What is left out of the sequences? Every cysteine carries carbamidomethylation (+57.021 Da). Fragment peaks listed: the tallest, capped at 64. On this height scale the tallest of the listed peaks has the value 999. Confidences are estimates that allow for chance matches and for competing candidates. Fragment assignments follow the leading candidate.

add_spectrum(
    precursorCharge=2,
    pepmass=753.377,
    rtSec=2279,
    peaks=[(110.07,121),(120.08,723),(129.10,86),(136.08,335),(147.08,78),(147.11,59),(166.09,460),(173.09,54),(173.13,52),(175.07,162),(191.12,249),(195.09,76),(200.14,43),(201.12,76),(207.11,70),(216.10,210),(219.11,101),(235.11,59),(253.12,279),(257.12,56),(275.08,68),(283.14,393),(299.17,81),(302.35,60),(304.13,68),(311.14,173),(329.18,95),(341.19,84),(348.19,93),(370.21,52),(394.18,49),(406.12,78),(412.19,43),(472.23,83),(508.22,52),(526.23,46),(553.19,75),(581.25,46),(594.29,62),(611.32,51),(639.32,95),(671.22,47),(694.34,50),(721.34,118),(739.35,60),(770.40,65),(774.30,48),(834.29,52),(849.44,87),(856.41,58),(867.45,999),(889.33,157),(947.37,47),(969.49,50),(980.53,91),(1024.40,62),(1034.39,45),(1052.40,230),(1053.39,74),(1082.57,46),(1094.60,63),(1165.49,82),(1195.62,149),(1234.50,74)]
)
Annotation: 147.11 [y1 +K], 341.19 [y3 +GH], 472.23 [y4 +M], 770.40 [y7 +GQL], 867.45 [y8 +P], 980.53 [y9 +L], 1195.62 [y11 +TN], 311.14 [b2 +FY], 412.19 [b3 +T], 526.23 [b4 +N], 639.32 [b5 +L], 129.10 [y1-H2O], 394.18 [b3-H2O], 508.22 [b4-H2O], 283.14 [a2], 611.32 [a5], 195.09 [GH internal], 216.10 [TN internal], 299.17 [GQL internal], 329.18 [TNL internal], 110.07 [immonium H], 120.08 [immonium F], 136.08 [immonium Y]
Leading candidate: FYTNLPGQLMGHK (very likely)
Molecular formula: C69H104N18O18S; Monoisotopic mass: 1504.7497 Da; Explained intensity: 52%; Bonds covered: 8 of 12; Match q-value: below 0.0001; Protein: LSU ribosomal protein L35AE (QR46_0370, A0A132NZZ2); Residues: 79-91; Protein's organism: Giardia duodenalis; Neutral mass: 1504.739 Da; Residues the ladder does not order: F1-Y2, G7-L9, G11-H12

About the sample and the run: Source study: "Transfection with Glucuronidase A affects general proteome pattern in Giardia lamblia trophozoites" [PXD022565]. The sample is from Giardia duodenalis assemblage B. Conditions of this sample: strain: WBC6; material: trophozoites; genotype: wild type (untransfected); medium: modified TYI-S-33. The proteins were cleaved with trypsin. Spectra were recorded on Q Exactive HF using HCD fragmentation.